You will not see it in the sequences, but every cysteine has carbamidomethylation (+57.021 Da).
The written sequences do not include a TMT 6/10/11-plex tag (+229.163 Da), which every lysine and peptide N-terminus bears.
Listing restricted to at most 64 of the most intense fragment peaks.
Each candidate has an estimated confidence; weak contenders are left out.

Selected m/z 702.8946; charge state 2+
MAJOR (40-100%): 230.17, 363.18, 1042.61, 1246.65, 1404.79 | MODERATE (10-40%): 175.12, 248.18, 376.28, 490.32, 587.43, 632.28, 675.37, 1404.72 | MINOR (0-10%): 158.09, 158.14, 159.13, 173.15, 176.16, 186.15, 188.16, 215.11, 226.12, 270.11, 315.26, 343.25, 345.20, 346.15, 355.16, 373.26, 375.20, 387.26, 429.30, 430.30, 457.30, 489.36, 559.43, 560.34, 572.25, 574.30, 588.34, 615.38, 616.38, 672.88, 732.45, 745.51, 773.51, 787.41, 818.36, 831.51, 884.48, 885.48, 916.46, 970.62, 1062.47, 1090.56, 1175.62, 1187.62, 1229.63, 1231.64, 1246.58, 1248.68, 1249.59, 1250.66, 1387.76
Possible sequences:
- KWPGDMGR (confidence 90%)
PTMs: only the fixed ones | Formula: C57[13C]8H103N15[15N]2O15S | Error: -0.2 ppm | Bonds covered: 4 of 7 | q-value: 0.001 | Neutral mass: 1403.775 Da | Order not fixed by the main ion series: P3-D5, M6-G7
Fragment assignments: precursor (1404.79), intact tag (230.17), y3 (363.18), b5 (1042.61), y1 (175.12), b1 (587.43), y6 (632.28), a2 (745.51), a1 (559.43), b2 (773.51), y7 (818.36), y1-NH3 (158.09), y2-NH3 (215.11), y3-NH3 (346.15), internal PGD (270.11)

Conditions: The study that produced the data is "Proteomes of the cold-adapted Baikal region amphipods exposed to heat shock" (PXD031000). Experimental condition: organism: Eulimnogammarus cyaneus; material: whole body; mixed conditions: heat shock (24.6 °C, 24 h), control 6 °C before and after exposition, pooled reference. Proteolysis: trypsin. Mass spectrometer used: Q Exactive. Note that fragments of known charge are reported as if singly charged.